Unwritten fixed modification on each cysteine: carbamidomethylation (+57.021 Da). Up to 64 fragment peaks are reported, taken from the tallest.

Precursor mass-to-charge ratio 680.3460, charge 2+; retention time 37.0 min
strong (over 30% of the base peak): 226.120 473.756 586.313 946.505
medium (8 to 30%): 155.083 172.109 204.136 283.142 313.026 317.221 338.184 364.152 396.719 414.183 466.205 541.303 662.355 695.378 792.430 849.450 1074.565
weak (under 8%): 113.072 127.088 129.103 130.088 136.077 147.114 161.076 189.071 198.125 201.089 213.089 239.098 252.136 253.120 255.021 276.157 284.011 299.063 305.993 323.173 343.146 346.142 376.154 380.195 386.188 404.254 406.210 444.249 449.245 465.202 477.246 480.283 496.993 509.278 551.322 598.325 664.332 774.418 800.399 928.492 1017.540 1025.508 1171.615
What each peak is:
147.114,y(1)+ +K
276.157,y(2)+ +E
444.249,y(4)+ +PA
541.303,y(5)+ +P
598.325,y(6)+ +G
695.378,y(7)+ +P
792.430,y(8)+ +P
396.719,y(8)++
849.450,y(9)+ +G
946.505,y(10)+ +P
473.756,y(10)++
1017.540,y(11)+ +A
509.278,y(11)++
1074.565,y(12)+ +G
1171.615,y(13)+ +P
586.313,y(13)++
189.071,b(2)+ +GM
343.146,b(4)+ +PG
414.183,b(5)+ +A
129.103,y(1)-H2O+
130.088,y(1)-NH3+
774.418,y(8)-H2O+
928.492,y(10)-H2O+
161.076,a(2)+
386.188,a(5)+
127.088,internal-PG-CO
155.083,internal-PG
201.089,internal-AE
226.120,internal-PGA
252.136,internal-PGP
283.142,internal-GAPG
323.173,internal-PGAP
380.195,internal-PGAPG
406.210,internal-PGPPG
477.246,internal-PGAPGP
Best candidate: GMPGAPGPPGPPAEK, 99%
Modified residues: none; Elemental formula: C60H94N16O18S; Monoisotopic mass: 1358.6653 Da; Error: +8.9 ppm; Matched intensity: 71%; Protein: Macrophage receptor MARCO (MARCO, Q9UEW3); Species: Homo sapiens; Residues whose order the peaks leave open: G1-M2, P12-A13

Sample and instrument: This sample is of Homo sapiens origin. Fragmentation by HCD.